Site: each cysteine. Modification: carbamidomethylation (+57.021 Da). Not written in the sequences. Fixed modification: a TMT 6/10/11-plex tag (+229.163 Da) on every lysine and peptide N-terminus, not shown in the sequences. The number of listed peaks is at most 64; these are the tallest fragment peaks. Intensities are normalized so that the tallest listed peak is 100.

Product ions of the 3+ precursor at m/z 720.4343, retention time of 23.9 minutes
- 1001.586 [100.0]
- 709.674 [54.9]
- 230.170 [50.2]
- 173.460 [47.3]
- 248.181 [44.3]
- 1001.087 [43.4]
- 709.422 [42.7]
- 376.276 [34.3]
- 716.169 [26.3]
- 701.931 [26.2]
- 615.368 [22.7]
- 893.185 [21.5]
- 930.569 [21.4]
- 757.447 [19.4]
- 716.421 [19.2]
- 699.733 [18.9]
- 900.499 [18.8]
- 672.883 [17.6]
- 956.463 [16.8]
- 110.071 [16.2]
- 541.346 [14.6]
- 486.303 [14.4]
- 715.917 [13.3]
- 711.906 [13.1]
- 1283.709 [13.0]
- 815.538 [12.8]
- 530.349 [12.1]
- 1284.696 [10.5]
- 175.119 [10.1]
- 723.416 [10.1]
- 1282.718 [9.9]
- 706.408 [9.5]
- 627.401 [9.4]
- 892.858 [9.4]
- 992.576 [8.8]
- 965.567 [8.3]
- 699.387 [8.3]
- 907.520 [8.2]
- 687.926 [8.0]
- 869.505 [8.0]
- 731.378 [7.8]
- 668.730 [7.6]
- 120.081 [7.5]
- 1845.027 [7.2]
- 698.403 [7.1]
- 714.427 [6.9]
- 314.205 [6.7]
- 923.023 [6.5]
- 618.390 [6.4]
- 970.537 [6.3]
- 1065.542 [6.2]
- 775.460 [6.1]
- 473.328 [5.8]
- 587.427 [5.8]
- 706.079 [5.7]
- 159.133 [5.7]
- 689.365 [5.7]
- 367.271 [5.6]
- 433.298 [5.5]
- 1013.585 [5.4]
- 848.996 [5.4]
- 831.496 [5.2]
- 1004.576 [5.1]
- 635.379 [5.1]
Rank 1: KLDDKDFFSK, very high
Modified residues: only the fixed ones | Elemental formula: C89[13C]16H167N17[15N]4O26 | Precursor mass error: +0.1 ppm | Cleavages seen: 7 of 9 | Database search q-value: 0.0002 | Protein match: Copine-4 (CPNE4, Q96A23) | Residues whose order the peaks leave open: L2-D3, K5-D6
Annotated peaks:
- 1001.586 [100.0] unassigned
- 709.674 [54.9] unassigned
- 230.170 [50.2] whole tag
- 173.460 [47.3] unassigned
- 248.181 [44.3] unassigned
- 1001.087 [43.4] unassigned
- 709.422 [42.7] unassigned
- 376.276 [34.3] y(1)+
- 716.169 [26.3] unassigned
- 701.931 [26.2] b(6)++
- 615.368 [22.7] y(6)++
- 893.185 [21.5] unassigned
- 930.569 [21.4] b(4)+
- 757.447 [19.4] y(4)+
- 716.421 [19.2] unassigned
- 699.733 [18.9] unassigned
- 900.499 [18.8] unassigned
- 672.883 [17.6] y(7)++
- 956.463 [16.8] unassigned
- 110.071 [16.2] unassigned
- 541.346 [14.6] unassigned
- 486.303 [14.4] unassigned
- 715.917 [13.3] unassigned
- 711.906 [13.1] unassigned
- 1283.709 [13.0] unassigned
- 815.538 [12.8] b(3)+
- 530.349 [12.1] unassigned
- 1284.696 [10.5] unassigned
- 175.119 [10.1] unassigned
- 723.416 [10.1] unassigned
- 1282.718 [9.9] unassigned
- 706.408 [9.5] unassigned
- 627.401 [9.4] unassigned
- 892.858 [9.4] unassigned
- 992.576 [8.8] unassigned
- 965.567 [8.3] unassigned
- 699.387 [8.3] unassigned
- 907.520 [8.2] unassigned
- 687.926 [8.0] unassigned
- 869.505 [8.0] unassigned
- 731.378 [7.8] unassigned
- 668.730 [7.6] unassigned
- 120.081 [7.5] F immonium
- 1845.027 [7.2] unassigned
- 698.403 [7.1] unassigned
- 714.427 [6.9] precursor-H2O+++
- 314.205 [6.7] unassigned
- 923.023 [6.5] unassigned
- 618.390 [6.4] unassigned
- 970.537 [6.3] unassigned
- 1065.542 [6.2] unassigned
- 775.460 [6.1] b(7)++
- 473.328 [5.8] unassigned
- 587.427 [5.8] b(1)+
- 706.079 [5.7] unassigned
- 159.133 [5.7] unassigned
- 689.365 [5.7] unassigned
- 367.271 [5.6] unassigned
- 433.298 [5.5] unassigned
- 1013.585 [5.4] unassigned
- 848.996 [5.4] b(8)++
- 831.496 [5.2] unassigned
- 1004.576 [5.1] unassigned
- 635.379 [5.1] unassigned

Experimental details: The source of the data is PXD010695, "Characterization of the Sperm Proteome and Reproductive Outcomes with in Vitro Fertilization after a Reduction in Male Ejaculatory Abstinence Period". Material from Homo sapiens was analysed. Proteins were digested with trypsin. MS instrument: Orbitrap Fusion | fragmentation: HCD.